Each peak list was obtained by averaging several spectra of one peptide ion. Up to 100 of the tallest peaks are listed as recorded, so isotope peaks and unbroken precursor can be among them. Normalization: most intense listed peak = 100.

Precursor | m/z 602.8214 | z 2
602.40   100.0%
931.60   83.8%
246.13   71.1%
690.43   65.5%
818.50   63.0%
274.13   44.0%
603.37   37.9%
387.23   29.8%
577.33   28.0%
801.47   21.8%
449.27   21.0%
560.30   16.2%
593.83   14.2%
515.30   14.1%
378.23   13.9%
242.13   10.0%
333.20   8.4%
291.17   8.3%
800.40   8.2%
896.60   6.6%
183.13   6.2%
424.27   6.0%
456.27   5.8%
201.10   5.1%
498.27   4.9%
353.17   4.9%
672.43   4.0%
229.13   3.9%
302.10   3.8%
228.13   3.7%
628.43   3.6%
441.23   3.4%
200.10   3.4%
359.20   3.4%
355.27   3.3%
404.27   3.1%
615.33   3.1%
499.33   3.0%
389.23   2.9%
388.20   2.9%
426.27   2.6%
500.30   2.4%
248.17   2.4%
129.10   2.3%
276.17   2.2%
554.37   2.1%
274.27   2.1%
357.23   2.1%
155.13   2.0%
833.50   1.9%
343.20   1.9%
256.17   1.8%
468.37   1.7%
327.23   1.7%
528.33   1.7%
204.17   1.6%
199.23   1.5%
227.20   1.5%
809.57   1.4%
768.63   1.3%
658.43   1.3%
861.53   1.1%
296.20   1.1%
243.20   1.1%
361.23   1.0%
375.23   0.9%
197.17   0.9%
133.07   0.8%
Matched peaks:
  204.17 y2
  291.17 y3
  378.23 y4
  449.27 y5
  577.33 y6
  690.43 y7
  818.50 y8
  931.60 y9
  274.13 b2
  387.23 b3
  515.30 b4
  628.43 b5
  129.10 y1-H2O
  560.30 y6-NH3
  672.43 y7-H2O
  800.40 y8-H2O
  801.47 y8-NH3
  256.17 b2-H2O
  498.27 b4-NH3
  896.60 b8-H2O
  133.07 a1
  246.13 a2
  359.20 a3
  593.83 parent-H2O++
  388.20 b3 iso1
Proposed sequence: C[+57.0215]LLQIQASSGK, 99%
Calculated monoisotopic mass: 1203.6282 Da | Explained intensity: 67% | Bonds covered: 8 of 10 | Source protein: Mitochondrial carnitine/acylcarnitine carrier protein (Slc25a20, P97521) | Position in protein: 136-146

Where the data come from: Origin (species): Rattus norvegicus. The data were collected using CID fragmentation. MS2 resolution: low (0.5 m/z tolerance).